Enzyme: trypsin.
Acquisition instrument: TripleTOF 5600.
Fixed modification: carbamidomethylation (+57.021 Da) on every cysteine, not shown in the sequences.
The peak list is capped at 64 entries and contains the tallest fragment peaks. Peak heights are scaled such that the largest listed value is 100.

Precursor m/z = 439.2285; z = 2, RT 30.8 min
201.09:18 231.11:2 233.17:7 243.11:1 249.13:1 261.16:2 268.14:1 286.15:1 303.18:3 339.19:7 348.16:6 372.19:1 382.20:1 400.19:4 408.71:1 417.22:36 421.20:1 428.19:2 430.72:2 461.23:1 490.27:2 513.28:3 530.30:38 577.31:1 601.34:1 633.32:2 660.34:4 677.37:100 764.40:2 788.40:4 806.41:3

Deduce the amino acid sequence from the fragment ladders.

The 2+ precursor ion, m/z 439.2285, has neutral mass 876.442 Da.

From a start of water plus a proton (19.018), the y ions read from the C-terminal end:
y2 303.18: +284.16 = tentatively Q + R, order unknown
y3 417.22: +114.04 = N
y4 530.30: +113.08 = L/I
y5 677.37: +147.07 = F
y6 806.41: +129.04 = E
From the last y ion up to MH+: 71.04 = A

b series read N-terminus first; origin at a proton (1.007):
b2 201.09: +200.08 = tentatively A + E, order unknown
b3 348.16: +147.07 = F
b4 461.23: +113.07 = L/I
MH+ minus water minus the last b ion: 398.21 = unidentified residues

Result: AEFLN[284.16], incomplete where a mass is shown. Read L as L or I.

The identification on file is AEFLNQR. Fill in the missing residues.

284.16 = QR (calculated 284.160)
Total: 876.445 Da calculated, 876.442 Da from the precursor.

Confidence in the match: 99%
Interpreted peaks: b2 = 201.09; FL-CO internal = 233.17; NQ internal = 243.11; FL internal = 261.16; y2-NH3 = 286.15; y2 = 303.18; y5^2 = 339.19; b3 = 348.16; y3-NH3 = 400.19; y3 = 417.22; precursor-NH3^2 = 430.72; b4 = 461.23; y4-NH3 = 513.28; y4 = 530.30; y5-NH3 = 660.34; y5 = 677.37; y6-H2O = 788.40; y6 = 806.41